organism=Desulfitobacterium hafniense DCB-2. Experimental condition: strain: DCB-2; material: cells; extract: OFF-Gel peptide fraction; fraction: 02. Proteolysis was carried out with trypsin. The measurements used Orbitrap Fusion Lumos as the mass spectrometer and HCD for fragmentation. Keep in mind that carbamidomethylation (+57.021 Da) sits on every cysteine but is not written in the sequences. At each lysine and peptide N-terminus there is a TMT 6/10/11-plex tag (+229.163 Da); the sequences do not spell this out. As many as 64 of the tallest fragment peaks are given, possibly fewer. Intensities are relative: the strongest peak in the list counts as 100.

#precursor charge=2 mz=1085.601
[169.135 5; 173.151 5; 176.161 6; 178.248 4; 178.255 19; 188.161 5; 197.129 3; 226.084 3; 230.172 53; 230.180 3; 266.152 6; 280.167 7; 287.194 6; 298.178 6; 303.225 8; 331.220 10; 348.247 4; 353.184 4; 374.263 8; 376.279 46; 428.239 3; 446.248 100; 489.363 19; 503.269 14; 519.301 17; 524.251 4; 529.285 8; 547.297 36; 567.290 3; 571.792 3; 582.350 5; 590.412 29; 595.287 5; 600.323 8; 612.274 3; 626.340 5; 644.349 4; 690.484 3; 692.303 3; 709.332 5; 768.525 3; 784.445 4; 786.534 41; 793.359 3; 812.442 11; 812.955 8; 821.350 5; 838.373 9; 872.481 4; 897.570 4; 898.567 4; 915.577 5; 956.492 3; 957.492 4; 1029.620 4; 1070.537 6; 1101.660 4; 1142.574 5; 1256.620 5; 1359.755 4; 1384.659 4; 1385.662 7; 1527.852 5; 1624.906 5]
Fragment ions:
mz,ion
446.248,b2
230.172,intact tag
376.279,y1
786.534,y5
547.297,b3
590.412,y3
489.363,y2
519.301,a3
812.442,b6
331.220,b1
529.285,b3-H2O
303.225,a1
1385.662,b12 iso1
280.167,internal PVT-H2O
266.152,internal PPA
298.178,internal PVT
1070.537,b9
915.577,y6
169.135,internal PV-CO
626.340,b4-H2O
1384.659,b12
784.445,a6
644.349,b4
524.251,internal PPASGN
353.184,internal PPAS
1029.620,y7
898.567,y6-H2O iso1
897.570,y6-H2O
428.239,b2-H2O
768.525,y5-H2O
956.492,b8
197.129,internal PV
Interpretation: TDTPPASGNANEPVTIK 0.99
Elemental formula: C88[13C]8H158N22[15N]2O32; Calculated monoisotopic mass: 2169.1683 Da; Intensity explained: 73%; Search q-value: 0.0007; Taxon: Desulfitobacterium hafniense; Order taken from the database: P5-A6, S7-G8, P13-V14